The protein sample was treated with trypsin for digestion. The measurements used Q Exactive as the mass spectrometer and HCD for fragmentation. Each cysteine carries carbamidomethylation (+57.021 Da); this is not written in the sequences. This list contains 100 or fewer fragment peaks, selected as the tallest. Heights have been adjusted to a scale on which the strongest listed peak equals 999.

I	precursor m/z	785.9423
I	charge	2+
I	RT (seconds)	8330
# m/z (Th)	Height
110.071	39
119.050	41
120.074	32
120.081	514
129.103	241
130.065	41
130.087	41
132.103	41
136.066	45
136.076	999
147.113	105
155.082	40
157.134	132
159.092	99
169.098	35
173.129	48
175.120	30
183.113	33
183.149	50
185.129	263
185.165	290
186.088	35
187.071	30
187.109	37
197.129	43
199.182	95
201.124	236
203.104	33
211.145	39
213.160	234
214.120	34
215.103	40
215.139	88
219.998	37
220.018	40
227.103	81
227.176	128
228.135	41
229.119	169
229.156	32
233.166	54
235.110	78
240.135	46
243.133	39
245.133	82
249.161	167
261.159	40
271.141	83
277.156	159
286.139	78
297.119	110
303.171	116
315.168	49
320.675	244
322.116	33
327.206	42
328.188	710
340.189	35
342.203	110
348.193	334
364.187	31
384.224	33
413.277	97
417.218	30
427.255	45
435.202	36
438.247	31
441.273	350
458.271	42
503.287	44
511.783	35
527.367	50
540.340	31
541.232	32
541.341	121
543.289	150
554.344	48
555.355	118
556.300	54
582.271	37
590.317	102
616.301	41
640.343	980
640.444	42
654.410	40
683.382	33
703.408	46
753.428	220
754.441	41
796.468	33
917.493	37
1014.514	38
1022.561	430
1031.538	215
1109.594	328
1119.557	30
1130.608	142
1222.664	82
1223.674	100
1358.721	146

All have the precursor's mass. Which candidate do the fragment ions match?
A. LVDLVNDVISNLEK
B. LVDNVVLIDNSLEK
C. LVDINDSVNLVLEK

A

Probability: 0.99
Fragment matches:
129.103 y1-H2O
130.087 y1-NH3
147.113 y1
185.165 a2
213.160 b2
315.168 int ISN
327.206 int LVN
328.188 b3
413.277 a4
427.255 int VDLV
441.273 b4
503.287 y4
540.340 b5
590.317 y5
703.408 y6
917.493 y8
1014.514 y9-NH3
1031.538 y9
1130.608 y10
1358.721 y12